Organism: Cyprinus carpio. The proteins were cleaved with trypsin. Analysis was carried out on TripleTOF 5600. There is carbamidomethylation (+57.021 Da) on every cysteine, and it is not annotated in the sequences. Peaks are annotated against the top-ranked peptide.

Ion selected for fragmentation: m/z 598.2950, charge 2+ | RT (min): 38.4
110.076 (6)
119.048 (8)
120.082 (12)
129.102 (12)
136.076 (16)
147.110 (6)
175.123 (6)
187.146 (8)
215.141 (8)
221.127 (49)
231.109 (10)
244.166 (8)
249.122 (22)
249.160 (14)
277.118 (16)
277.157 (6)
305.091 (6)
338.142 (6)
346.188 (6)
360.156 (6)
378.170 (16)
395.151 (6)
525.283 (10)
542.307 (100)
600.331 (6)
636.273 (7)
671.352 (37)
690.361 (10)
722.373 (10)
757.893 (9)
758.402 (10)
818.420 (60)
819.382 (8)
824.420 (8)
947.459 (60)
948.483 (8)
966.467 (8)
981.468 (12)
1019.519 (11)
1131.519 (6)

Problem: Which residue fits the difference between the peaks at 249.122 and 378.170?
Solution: Measured gap 129.048 versus residue mass 129.043: a match to glutamate (E).

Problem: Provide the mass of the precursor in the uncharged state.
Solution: 1194.575 Da, obtained as 2 × (m/z − 1.00728).

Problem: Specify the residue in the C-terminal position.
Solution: Arginine, i.e. R.

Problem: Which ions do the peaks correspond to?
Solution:
- y1 +R, 175.12
- y3 +NG, 346.19
- y5 +PV, 542.31
- y6 +E, 671.35
- y7 +F, 818.42
- y8 +E, 947.46
- b2 +TF, 249.12
- b3 +E, 378.17
- y5-NH3, 525.28
- b2-H2O, 231.11
- b3-H2O, 360.16
- b5-H2O, 636.27
- a2, 221.13
- internal FE, 277.12
- F immonium, 120.08

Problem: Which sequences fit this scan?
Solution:
1. TFEFEPVNGR [high, 90%]

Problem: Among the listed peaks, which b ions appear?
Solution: b2 and b3.

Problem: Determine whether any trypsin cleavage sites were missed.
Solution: No.

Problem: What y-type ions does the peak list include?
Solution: y1, y3, y5, y6, y7 and y8.